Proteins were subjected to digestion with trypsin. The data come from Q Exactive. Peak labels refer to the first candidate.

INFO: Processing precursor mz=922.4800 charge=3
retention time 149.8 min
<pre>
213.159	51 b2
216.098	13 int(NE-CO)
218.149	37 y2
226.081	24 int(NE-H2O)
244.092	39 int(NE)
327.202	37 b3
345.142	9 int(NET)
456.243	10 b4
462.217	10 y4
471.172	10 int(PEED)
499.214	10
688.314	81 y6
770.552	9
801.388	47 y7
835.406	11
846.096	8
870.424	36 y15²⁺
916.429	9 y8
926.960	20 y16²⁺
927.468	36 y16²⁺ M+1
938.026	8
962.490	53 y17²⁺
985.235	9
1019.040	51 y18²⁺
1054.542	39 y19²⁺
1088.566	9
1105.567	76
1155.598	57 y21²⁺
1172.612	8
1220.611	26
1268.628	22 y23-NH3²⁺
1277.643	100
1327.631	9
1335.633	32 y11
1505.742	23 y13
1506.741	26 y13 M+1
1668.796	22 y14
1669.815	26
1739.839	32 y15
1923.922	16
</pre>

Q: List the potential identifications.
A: IVNETTAIALAYGIYKQDLPEEDAK
Confidence: 99%
Close rivals: none